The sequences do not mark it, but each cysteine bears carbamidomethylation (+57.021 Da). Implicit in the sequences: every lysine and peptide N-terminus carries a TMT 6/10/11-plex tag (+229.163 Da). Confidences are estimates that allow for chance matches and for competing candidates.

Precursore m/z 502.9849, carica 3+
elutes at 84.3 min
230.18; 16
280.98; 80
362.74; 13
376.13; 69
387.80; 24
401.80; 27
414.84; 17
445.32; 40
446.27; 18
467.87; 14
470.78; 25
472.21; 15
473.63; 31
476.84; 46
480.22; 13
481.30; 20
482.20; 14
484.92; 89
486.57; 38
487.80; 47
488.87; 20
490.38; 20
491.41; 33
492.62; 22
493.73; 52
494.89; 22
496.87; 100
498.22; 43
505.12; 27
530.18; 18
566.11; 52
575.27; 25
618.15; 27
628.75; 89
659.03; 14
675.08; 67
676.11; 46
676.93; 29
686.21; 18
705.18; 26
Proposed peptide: RLFGVSLEK (good)
Mods: only the fixed ones | Precursor mass error: -0.4 ppm | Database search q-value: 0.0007 | Protein match: Thioredoxin reductase 3 (Txnrd3, Q99MD6) | Protein's organism: Mus musculus | Order not fixed by the main ion series: R1-V5
Assignments: y1 (376.13), b5++ (401.80), b6++ (445.32), precursor-H2O+++ (496.87), y2 (505.12), b8++ (566.11), y3 (618.15), y4 (705.18)

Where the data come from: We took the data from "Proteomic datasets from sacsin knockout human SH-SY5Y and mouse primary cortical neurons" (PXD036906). The sample originates from Mus musculus. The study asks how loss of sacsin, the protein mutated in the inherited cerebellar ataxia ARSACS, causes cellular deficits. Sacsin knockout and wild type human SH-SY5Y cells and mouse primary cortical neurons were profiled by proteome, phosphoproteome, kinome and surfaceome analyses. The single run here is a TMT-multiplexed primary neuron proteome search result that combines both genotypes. The peptides result from digestion with trypsin. The technique used to fragment the peptides was CID. The fragment scans are low resolution (about ±0.5 m/z).